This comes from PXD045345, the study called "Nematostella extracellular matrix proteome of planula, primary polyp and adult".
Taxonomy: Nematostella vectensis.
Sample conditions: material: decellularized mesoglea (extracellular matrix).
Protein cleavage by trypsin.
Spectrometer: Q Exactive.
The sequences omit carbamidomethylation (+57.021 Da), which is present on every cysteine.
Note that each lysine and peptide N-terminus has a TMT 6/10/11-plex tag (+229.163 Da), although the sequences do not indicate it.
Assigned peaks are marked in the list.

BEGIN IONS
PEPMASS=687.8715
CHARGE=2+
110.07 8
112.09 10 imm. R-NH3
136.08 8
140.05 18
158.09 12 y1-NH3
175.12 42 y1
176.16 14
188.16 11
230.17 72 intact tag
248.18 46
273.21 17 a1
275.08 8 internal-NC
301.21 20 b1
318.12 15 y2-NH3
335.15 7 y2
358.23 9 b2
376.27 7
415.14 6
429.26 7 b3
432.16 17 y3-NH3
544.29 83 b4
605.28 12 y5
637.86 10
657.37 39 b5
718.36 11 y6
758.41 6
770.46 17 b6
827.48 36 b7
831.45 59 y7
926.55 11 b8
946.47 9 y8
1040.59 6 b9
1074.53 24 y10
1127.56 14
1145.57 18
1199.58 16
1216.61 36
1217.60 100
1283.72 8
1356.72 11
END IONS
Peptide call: AGADIIGVNCR
Match confidence: very strong
Other contenders: none
Chemical formula: C54[13C]4H100N17[15N]O18S
Calculated mass: 1373.7288 Da
Precursor error: -0.3 ppm
Backbone bonds with an ion: 10 of 10
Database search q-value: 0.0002
Stretches of unproven order: none